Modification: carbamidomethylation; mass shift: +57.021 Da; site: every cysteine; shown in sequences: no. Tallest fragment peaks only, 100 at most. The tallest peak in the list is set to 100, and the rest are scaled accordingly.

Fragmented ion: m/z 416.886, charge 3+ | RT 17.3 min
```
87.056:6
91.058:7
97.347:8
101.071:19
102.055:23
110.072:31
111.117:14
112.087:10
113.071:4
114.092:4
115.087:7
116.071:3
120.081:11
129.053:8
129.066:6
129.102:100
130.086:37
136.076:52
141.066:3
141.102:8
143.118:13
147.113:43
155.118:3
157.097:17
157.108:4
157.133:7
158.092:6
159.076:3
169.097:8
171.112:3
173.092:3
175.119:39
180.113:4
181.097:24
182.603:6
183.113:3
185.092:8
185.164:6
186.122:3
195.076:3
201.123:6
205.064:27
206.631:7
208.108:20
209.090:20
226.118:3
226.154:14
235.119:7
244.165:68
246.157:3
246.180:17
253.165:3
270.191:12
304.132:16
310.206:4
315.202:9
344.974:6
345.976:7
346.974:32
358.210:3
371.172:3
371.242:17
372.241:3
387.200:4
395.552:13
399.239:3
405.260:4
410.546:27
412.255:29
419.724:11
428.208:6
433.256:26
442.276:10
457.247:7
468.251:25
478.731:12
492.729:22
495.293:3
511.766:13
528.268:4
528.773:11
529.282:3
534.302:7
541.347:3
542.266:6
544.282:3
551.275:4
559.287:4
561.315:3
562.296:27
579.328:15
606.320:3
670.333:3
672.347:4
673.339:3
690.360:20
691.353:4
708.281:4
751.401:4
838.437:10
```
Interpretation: RLYEQM[Oxidation]PAPK 0.99
Formula: C55H89N15O16S
Calculated mass: 1247.6332 Da
Intensity explained: 44%
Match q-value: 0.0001
Source protein: NADH-quinone oxidoreductase subunit B (nuoB, Q2RJU6)
Protein positions: 92-101
Organism: Moorella thermoacetica
Measured neutral mass: 1247.636 Da
Residues the ladder does not order: R1-L2
Ions assigned: {"101.071": "Imm-Q", "102.055": "Imm-E", "112.087": "Imm-R-NH3", "129.102": "y1-H2O", "130.086": "y1-NH3", "136.076": "Imm-Y", "147.113": "y1", "206.631": "y4++", "226.154": "y2-H2O", "244.165": "y2", "253.165": "b2-NH3", "270.191": "b2", "315.202": "y3", "395.552": "precursor-CH4SO+++", "405.260": "a3", "412.255": "y4", "433.256": "b3", "495.293": "y5-CH4SO", "534.302": "a4", "542.266": "y5-NH3", "544.282": "b4-H2O", "559.287": "y5", "562.296": "b4", "672.347": "b5-H2O", "690.360": "b5"}

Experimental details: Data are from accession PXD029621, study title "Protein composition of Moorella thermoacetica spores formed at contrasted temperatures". The sample was obtained from Moorella thermoacetica ATCC 39073. The sample: strain: ATCC 39073; material: spores; treatment: sporulation at 55 °C; medium: meat liver agar; extract: total spore protein extract. For digestion, trypsin was used. Run on Exactive Plus, fragmented with HCD.